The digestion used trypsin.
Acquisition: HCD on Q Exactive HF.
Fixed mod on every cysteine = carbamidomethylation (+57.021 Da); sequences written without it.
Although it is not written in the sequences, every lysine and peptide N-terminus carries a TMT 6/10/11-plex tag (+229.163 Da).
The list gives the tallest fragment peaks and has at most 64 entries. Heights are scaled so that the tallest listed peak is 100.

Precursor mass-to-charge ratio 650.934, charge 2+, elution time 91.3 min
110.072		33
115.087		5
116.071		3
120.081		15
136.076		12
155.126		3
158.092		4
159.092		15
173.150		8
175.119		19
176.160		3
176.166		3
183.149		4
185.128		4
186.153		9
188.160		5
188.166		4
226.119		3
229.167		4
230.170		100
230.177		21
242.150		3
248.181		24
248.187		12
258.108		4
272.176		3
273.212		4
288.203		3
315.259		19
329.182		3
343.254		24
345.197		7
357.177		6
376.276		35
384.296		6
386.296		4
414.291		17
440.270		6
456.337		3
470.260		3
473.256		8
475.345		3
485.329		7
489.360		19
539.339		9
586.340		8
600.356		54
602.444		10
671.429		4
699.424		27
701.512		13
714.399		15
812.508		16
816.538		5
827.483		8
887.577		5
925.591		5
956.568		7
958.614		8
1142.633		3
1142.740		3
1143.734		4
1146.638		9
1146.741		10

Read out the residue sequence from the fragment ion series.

The precursor ion (m/z 650.934, charge 2+) has a neutral mass of 1299.853 Da.

Beginning at water plus a proton (19.018), read the y ions from the C-terminus:
y1 376.276: +357.258 = K(+229.16)
y2 489.360: +113.084 = L/I
y3 602.444: +113.084 = L/I
y4 701.512: +99.068 = V
y5 816.538: +115.026 = D
y6 887.577: +71.039 = A
y7 958.614: +71.037 = A
Remainder from the last y ion to MH+: 342.25 = L/I with the terminal +229.16

Reading from the N-terminal end, the b series starts at a proton (1.007):
b1 343.254: +342.247 = L/I with the terminal +229.16
b2 414.291: +71.037 = A
b3 485.329: +71.038 = A
b4 600.356: +115.027 = D
b5 699.424: +99.068 = V
b6 812.508: +113.084 = L/I
b7 925.591: +113.083 = L/I
Spacing between the final b ion and MH+ minus water: 357.26 = K(+229.16)

The match is the peptide LAADVILK. Its calculated mass is 1299.853 Da. The mass differences alone cannot distinguish L from I.

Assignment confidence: firm
Assigned peaks: 376.276 [y(1)], 489.360 [y(2)], 602.444 [y(3)], 701.512 [y(4)], 816.538 [y(5)], 887.577 [y(6)], 958.614 [y(7)], 343.254 [b(1)], 414.291 [b(2)], 485.329 [b(3)], 600.356 [b(4)], 699.424 [b(5)], 812.508 [b(6)], 925.591 [b(7)], 315.259 [a(1)], 386.296 [a(2)], 671.429 [a(5)], 258.108 [internal-AAD], 357.177 [internal-AADV], 230.170 [intact tag]